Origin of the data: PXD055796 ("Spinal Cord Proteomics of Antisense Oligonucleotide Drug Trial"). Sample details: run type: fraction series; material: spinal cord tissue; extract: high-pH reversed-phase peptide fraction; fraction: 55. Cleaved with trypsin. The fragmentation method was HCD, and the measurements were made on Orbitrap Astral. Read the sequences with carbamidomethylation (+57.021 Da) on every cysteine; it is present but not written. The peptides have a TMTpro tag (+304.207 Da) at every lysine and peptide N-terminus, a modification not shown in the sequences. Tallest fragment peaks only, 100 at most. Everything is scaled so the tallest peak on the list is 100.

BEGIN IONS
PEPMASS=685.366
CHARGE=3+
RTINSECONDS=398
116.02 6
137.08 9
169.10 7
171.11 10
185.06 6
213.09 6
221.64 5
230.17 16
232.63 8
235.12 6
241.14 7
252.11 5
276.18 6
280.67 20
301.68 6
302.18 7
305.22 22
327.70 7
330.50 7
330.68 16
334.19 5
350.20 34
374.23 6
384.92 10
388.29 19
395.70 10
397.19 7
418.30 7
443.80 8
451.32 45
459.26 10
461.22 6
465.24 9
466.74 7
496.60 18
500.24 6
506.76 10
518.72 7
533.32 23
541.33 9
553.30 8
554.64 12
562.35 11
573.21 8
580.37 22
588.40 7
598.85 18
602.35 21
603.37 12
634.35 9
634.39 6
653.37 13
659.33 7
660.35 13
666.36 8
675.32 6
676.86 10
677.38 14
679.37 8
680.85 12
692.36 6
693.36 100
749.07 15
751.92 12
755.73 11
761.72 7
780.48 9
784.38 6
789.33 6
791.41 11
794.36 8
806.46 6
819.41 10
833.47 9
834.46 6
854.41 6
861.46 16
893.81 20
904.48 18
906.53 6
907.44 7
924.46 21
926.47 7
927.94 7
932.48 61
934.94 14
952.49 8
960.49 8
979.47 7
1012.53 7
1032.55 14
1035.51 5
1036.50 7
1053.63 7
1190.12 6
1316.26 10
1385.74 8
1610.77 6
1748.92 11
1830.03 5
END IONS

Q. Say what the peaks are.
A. 451.32 -> y1, 580.37 -> y2, 924.46 -> y5, 418.30 -> b1, 533.32 -> b2, 693.36 -> b3, 861.46 -> b5, 932.48 -> b6, 562.35 -> y2-18, 677.38 -> y3-17, 791.41 -> y4-18, 907.44 -> y5-17, 553.30 -> y7-17(2+), 305.22 -> cleaved tag

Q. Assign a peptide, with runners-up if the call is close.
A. LDCPAAVVDDNEK
Confidence in the match: good
Close rivals: none close

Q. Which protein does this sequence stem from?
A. Nuclear receptor-interacting protein 3 (NRIP3, Q9NQ35), residues 180 to 192.

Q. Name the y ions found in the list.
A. y1, y2 and y5.

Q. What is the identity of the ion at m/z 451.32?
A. Assignment for m/z 451.32: y1, i.e. the last residue (K), charge 1+.

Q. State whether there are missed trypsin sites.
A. It has none.